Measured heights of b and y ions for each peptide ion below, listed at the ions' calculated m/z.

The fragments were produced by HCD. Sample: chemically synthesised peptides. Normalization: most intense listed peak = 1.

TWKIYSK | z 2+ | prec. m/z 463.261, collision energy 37
(147.113,0.340) (y1)
(234.145,0.670) (y2)
(288.134,0.310) (b2)
(319.697,0.010) (y5^2+)
(397.208,1.000) (y3)
(412.737,0.070) (y6^2+)
(416.229,0.040) (b3)
(510.292,0.620) (y4)
(529.313,0.100) (b4)
(638.387,0.830) (y5)
(692.377,0.020) (b5)
(824.466,0.080) (y6)

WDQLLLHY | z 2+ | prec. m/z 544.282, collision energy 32
(182.081,0.090) (y1)
(302.114,0.150) (b2)
(319.140,1.000) (y2)
(430.172,0.090) (b3)
(432.224,0.320) (y3)
(543.256,0.030) (b4)
(545.308,0.250) (y4)
(656.340,0.020) (b5)
(658.392,0.220) (y5)
(769.424,0.210) (b6)
(786.451,0.140) (y6)
(901.478,0.400) (y7)

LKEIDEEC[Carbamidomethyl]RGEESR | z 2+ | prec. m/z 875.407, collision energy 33
(175.119,0.210) (y1)
(242.186,0.150) (b2)
(262.151,0.780) (y2)
(371.229,0.200) (b3)
(391.194,0.190) (y3)
(447.198,0.120) (y7^2+)
(511.720,0.080) (y8^2+)
(576.241,1.000) (y9^2+)
(577.258,0.200) (y5)
(599.340,0.130) (b5)
(633.754,0.060) (y10^2+)
(690.296,0.370) (y11^2+)
(728.383,0.050) (b6)
(754.818,0.200) (y12^2+)
(818.865,0.110) (y13^2+)
(857.425,0.100) (b7)
(893.389,0.140) (y7)
(1022.432,0.090) (y8)
(1151.475,0.120) (y9)
(1173.557,0.080) (b9)
(1359.621,0.160) (b11)
(1488.663,0.400) (b12)

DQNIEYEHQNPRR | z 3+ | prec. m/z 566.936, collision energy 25
(175.119,0.020) (y1)
(244.093,0.300) (b2)
(358.136,0.140) (b3)
(404.220,0.060) (y6^2+)
(468.742,0.030) (y7^2+)
(471.220,0.050) (b4)
(550.273,0.160) (y8^2+)
(614.794,0.610) (y9^2+)
(671.337,0.320) (y10^2+)
(728.358,1.000) (y11^2+)